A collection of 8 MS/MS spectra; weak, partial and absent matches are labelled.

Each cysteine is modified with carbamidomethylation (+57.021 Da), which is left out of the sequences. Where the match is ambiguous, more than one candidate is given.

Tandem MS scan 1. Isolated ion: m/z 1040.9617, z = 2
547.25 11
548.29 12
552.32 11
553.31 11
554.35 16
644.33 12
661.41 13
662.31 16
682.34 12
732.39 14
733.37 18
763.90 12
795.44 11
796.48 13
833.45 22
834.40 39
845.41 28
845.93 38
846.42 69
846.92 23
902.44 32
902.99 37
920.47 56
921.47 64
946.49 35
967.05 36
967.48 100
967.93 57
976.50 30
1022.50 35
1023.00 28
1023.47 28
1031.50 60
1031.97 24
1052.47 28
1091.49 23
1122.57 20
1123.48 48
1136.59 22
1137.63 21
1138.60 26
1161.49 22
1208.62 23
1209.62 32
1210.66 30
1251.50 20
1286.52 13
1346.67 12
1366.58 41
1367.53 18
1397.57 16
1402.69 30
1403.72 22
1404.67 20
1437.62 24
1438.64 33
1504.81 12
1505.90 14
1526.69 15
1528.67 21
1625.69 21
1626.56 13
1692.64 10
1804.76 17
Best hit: ANAAQSTADQ(deam)AMSTANSANQK
ID confidence: unlikely, 35%
Next best: ANAAQSTADQAMSTAN(deam)SANQK [unlikely, 15%]
Neutral mass: 2079.909 Da
Fragment ions for the first candidate: {"547.25": "y5", "644.33": "b7", "661.41": "y6", "732.39": "y7", "833.45": "y8", "920.47": "y9", "1031.50": "precursor-H2O(2+)", "1122.57": "y11", "1161.49": "b12", "1251.50": "y12", "1366.58": "y13", "1367.53": "y13 isotope", "1402.69": "b15-H2O", "1403.72": "b15-H2O isotope", "1437.62": "y14", "1625.69": "y16", "1626.56": "y16 isotope", "1692.64": "b18"}

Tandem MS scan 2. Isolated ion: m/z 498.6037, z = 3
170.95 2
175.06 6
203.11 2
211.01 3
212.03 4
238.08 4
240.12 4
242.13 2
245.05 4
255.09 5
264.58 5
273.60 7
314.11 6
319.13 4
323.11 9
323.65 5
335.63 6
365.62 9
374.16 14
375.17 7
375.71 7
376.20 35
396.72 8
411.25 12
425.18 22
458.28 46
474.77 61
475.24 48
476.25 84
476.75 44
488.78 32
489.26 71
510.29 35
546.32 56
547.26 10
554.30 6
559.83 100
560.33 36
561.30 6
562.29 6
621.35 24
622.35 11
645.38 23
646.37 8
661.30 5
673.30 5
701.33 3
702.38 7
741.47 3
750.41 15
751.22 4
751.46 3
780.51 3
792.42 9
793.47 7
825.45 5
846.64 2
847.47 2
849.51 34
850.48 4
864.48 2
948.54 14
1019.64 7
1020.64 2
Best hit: EKPVQ(-nh3)GEVVAVGNGK
ID confidence: unlikely, 30%
Neutral mass: 1492.789 Da
Fragment ions: {"240.12": "b2-H2O", "323.11": "y7(2+)", "376.20": "b7(2+)", "475.24": "b9(2+)", "560.33": "b11(2+)"}

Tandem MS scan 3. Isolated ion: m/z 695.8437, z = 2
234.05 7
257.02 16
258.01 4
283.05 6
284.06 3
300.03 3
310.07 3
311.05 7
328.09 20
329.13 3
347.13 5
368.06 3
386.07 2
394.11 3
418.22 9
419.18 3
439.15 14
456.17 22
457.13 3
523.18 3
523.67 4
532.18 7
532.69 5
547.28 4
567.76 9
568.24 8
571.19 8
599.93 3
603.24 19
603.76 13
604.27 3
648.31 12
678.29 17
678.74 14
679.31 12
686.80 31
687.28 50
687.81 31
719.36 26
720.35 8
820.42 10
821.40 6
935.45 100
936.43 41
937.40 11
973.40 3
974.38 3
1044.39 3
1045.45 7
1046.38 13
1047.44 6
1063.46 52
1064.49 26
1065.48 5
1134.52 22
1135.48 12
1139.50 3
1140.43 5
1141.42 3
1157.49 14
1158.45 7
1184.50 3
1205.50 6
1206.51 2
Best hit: ANAAQN(deam)TATEALSK
ID confidence: confident, 98%
Bond coverage: 11 of 13 | Neutral mass: 1389.673 Da
Fragment ions: {"234.05": "y2", "257.02": "b3", "300.03": "a4", "310.07": "b4-H2O", "311.05": "b4-NH3", "328.09": "b4", "347.13": "y3", "418.22": "y4", "419.18": "y4 isotope", "439.15": "b5-NH3", "456.17": "b5", "457.13": "b5 isotope", "532.18": "y10(2+)", "547.28": "y5", "567.76": "y11(2+)", "571.19": "b6", "603.24": "y12(2+)", "648.31": "y6", "687.28": "precursor-H2O(2+)", "719.36": "y7", "720.35": "y7 isotope", "820.42": "y8", "821.40": "y8 isotope", "935.45": "y9", "936.43": "y9 isotope", "973.40": "b10", "1044.39": "b11", "1045.45": "y10-H2O", "1046.38": "y10-NH3", "1047.44": "y10-NH3 isotope", "1063.46": "y10", "1064.49": "y10 isotope", "1134.52": "y11", "1135.48": "y11 isotope", "1139.50": "b12-H2O", "1140.43": "b12-NH3", "1141.42": "b12-NH3 isotope", "1157.49": "b12", "1158.45": "b12 isotope", "1205.50": "y12", "1206.51": "y12 isotope"}

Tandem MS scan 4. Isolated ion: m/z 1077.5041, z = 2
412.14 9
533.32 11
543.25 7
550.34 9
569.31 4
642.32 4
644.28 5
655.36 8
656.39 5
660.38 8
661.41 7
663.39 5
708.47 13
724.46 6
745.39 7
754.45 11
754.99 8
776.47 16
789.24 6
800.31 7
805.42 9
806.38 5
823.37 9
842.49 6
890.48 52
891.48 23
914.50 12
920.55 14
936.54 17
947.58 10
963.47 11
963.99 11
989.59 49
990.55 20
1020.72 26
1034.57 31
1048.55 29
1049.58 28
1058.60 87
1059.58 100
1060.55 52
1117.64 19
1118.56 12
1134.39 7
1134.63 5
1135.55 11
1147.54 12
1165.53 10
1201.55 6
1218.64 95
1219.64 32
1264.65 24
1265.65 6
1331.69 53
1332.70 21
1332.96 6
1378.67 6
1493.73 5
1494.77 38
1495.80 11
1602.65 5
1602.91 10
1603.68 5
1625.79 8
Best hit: VEN(deam)GQMYITQVNDQGETVK
ID confidence: likely, 75%
Next best: VENGQ(deam)MYITQVNDQGETVK [unlikely, 20%]
Neutral mass: 2152.994 Da
Fragment ions for the first candidate: {"533.32": "y5", "550.34": "y10-H2O(2+)", "642.32": "b6-H2O", "644.28": "y6-NH3", "660.38": "b6", "661.41": "y6", "776.47": "y7", "805.42": "b7-H2O", "823.37": "b7", "890.48": "y8", "891.48": "y8 isotope", "936.54": "b8", "963.47": "y17(2+)", "989.59": "y9", "990.55": "y9 isotope", "1117.64": "y10", "1118.56": "y10 isotope", "1147.54": "b10-H2O", "1165.53": "b10", "1201.55": "y11-NH3", "1218.64": "y11", "1219.64": "y11 isotope", "1264.65": "b11", "1265.65": "b11 isotope", "1331.69": "y12", "1332.70": "y12 isotope", "1378.67": "b12", "1493.73": "b13", "1494.77": "y13", "1495.80": "y13 isotope", "1625.79": "y14"}

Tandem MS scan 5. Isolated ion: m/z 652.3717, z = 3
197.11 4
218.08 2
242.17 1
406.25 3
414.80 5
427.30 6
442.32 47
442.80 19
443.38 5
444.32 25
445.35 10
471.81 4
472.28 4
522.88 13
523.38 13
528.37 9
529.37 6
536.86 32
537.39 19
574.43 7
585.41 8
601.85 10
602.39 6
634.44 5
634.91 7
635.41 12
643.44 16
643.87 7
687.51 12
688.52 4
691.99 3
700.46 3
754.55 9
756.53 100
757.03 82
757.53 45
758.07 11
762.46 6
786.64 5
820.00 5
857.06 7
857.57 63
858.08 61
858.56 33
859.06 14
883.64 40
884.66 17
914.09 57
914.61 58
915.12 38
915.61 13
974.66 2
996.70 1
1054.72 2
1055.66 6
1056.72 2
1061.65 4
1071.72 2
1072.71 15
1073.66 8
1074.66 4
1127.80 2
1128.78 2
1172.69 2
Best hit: KISN(deam)IRDMLPVLEQVAK
ID confidence: probable, 85%
Bond coverage: 10 of 16 | Neutral mass: 1954.093 Da
Fragment ions: {"414.80": "b7(2+)", "442.32": "y8(2+)", "444.32": "b4", "536.86": "b9(2+)", "574.43": "y5", "585.41": "b10(2+)", "634.91": "b11(2+)", "687.51": "y6", "688.52": "y6 isotope", "786.64": "y7", "820.00": "b14(2+)", "857.57": "y15(2+)", "883.64": "y8", "884.66": "y8 isotope", "914.09": "y16(2+)", "996.70": "y9", "1055.66": "b9-NH3", "1056.72": "b9-NH3 isotope", "1072.71": "b9", "1073.66": "b9 isotope", "1127.80": "y10"}

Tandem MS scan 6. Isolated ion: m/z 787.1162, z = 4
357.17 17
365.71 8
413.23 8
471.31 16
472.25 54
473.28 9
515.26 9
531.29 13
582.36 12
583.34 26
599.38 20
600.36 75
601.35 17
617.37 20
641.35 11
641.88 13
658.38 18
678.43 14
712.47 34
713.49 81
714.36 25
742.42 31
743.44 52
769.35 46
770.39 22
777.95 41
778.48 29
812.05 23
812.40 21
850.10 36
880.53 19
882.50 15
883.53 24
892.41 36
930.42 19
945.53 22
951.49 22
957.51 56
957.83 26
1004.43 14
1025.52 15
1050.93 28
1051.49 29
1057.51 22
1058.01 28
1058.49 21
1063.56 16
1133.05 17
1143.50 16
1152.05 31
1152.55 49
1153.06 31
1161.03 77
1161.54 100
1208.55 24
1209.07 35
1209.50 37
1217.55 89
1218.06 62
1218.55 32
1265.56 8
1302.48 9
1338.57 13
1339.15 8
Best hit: unknown
Neutral mass: 3144.436 Da

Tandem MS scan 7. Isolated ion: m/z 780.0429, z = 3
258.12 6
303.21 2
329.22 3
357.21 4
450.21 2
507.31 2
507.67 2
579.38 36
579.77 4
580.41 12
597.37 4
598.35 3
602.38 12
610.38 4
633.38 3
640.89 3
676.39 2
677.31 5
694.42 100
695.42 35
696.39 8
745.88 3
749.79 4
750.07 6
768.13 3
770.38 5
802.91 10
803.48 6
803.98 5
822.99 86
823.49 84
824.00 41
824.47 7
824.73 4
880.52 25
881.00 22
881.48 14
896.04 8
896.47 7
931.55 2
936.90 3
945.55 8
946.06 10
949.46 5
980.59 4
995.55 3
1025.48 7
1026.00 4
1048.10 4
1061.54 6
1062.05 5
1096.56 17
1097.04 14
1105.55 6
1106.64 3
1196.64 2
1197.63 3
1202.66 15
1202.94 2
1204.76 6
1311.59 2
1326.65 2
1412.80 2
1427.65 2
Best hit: RHGLDN(deam)YRGYSLGNWVCAAK
ID confidence: confident, 98%
Bond coverage: 10 of 19 | Neutral mass: 2337.107 Da
Fragment ions: {"507.31": "b8(2+)", "579.38": "b5", "677.31": "b6-NH3", "694.42": "b6", "695.42": "b6 isotope", "745.88": "b13(2+)", "802.91": "b14(2+)", "822.99": "y14(2+)", "880.52": "y15(2+)", "896.04": "b15(2+)", "945.55": "b16(2+)", "995.55": "b8-H2O", "1025.48": "b17(2+)", "1096.56": "b19(2+)", "1105.55": "y10", "1106.64": "y10 isotope"}

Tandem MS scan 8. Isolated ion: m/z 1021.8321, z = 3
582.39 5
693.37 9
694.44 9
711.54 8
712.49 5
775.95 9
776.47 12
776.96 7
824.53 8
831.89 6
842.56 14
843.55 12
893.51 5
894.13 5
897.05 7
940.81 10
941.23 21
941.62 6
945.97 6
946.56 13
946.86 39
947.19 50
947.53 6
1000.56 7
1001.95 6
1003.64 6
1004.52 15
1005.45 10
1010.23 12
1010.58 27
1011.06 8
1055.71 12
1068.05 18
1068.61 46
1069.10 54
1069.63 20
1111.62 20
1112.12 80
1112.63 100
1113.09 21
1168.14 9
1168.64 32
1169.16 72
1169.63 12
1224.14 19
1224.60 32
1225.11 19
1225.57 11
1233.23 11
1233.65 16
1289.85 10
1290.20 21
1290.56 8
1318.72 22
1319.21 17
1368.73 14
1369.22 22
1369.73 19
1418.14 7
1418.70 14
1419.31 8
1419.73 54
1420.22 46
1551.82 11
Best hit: LITTGNQLSPDMIQPDHFPDWGPN(deam)IQK
ID confidence: unlikely, 25%
Next best: LITTGNQLSPDMIQ(deam)PDHFPDWGPNIQK [unlikely, 20%]; LITTGNQLSPDMIQPDHFPDWGPNIQ(deam)K [unlikely, 20%]
Neutral mass: 3062.474 Da
Fragment ions for the first candidate: {"776.47": "y13(2+)", "824.53": "b8-NH3", "897.05": "y15(2+)", "946.86": "y25(3+)", "1055.71": "y9", "1068.61": "y18(2+)", "1112.12": "y19(2+)", "1168.64": "y20(2+)", "1289.85": "y22(2+)", "1368.73": "y24(2+)", "1419.31": "y25(2+)", "1551.82": "y13"}

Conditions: Species: Acidithiobacillus caldus. The proteins underwent trypsin digestion. These spectra were measured on LTQ Orbitrap Elite. Fragment tolerance: 0.5 m/z.